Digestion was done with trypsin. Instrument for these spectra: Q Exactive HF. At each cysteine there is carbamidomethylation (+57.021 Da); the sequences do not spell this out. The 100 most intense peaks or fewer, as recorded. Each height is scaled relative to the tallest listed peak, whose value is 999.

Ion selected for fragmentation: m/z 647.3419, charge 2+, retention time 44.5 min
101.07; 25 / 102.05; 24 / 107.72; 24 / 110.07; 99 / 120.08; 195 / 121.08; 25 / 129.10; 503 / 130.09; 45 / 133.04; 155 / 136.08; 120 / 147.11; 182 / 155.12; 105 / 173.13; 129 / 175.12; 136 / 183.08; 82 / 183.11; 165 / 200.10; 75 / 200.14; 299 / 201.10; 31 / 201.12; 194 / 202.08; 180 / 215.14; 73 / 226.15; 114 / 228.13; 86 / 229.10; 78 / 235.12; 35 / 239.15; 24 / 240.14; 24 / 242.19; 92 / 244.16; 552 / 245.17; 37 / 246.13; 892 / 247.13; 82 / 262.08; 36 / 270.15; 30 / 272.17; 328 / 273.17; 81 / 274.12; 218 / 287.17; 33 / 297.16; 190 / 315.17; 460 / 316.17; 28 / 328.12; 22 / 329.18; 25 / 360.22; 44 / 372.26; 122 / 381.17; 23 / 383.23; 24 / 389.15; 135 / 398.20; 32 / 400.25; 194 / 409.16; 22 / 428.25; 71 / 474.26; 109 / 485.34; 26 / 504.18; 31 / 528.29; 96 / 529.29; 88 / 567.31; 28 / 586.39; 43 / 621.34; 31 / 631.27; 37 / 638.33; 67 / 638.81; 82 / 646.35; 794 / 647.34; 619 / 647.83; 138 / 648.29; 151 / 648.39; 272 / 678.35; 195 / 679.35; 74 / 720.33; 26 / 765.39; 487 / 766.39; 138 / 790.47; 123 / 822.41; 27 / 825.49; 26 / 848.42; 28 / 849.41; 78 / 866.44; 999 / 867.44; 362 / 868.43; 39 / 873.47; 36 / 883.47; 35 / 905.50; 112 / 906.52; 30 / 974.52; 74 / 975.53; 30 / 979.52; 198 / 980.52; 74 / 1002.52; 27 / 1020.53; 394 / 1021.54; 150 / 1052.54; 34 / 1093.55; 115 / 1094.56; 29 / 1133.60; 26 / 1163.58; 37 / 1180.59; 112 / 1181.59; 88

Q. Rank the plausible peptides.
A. ISNITSGFNNVK
Chance of being right: 0.99

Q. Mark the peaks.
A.
147.11 → y(1)
360.22 → y(3)
474.26 → y(4)
621.34 → y(5)
678.35 → y(6)
765.39 → y(7)
866.44 → y(8)
979.52 → y(9)
1093.55 → y(10)
1180.59 → y(11)
201.12 → b(2)
315.17 → b(3)
428.25 → b(4)
129.10 → y(1)-H2O
130.09 → y(1)-NH3
848.42 → y(8)-H2O
849.41 → y(8)-NH3
183.11 → b(2)-H2O
297.16 → b(3)-H2O
173.13 → a(2)
287.17 → a(3)
400.25 → a(4)
647.34 → p 2+
329.18 → internal NIT
120.08 → imm F
121.08 → imm F M+1
316.17 → b(3) M+1
679.35 → y(6) M+1
766.39 → y(7) M+1
867.44 → y(8) M+1
980.52 → y(9) M+1
1094.56 → y(10) M+1
1181.59 → y(11) M+1

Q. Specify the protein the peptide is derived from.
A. Activator of Hsp90 ATPase AHSA1-like N-terminal domain-containing protein (100114424, A0A7M7LMP7), residues 177 to 188.

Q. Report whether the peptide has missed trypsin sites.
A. It has none.